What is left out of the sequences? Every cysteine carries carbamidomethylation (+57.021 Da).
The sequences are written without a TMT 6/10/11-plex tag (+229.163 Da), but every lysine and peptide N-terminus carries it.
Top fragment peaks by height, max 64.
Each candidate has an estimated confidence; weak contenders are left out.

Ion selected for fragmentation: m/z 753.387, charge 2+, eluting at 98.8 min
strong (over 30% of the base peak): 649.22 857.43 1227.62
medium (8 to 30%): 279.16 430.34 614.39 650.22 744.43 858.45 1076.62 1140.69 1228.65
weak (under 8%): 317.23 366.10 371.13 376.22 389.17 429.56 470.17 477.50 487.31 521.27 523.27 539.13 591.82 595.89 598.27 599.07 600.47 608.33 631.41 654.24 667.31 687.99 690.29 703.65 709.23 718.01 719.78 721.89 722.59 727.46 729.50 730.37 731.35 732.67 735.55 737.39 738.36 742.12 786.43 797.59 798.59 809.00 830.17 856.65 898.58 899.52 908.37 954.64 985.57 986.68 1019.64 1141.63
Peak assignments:
  279.16 y2
  317.23 b1
  366.10 y3
  430.34 b2
  598.27 b4
  631.41 y5-18
  649.22 y5
  650.22 y5 isotope
  744.43 precursor-18^2
  857.43 b6
  858.45 b6 isotope
  1076.62 y9
  1140.69 b8
  1141.63 b8 isotope
  1227.62 b9
  1228.65 b9 isotope
Rank 1: SIPACVPWSPY - 0.99
Modifications: only the fixed ones
Theoretical neutral mass: 1504.7587 Da
Bonds covered: 6 of 10
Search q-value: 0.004
Taxon: Homo sapiens
Precursor neutral mass: 1504.759 Da

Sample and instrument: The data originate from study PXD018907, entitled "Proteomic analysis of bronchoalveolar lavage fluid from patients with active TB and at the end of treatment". Taxonomy: Homo sapiens. Sample conditions: material: bronchoalveolar lavage fluid supernatant; mixed groups: active TB pretreatment and end of treatment in one TMT set; extract: albumin and IgG depleted, C18 StageTip fractionated peptides; fraction: fraction 7. Cleavage enzyme: trypsin. Spectra from Orbitrap Fusion Lumos, fragmentation method CID. Low-resolution MS/MS; allow 0.5 m/z on fragment masses.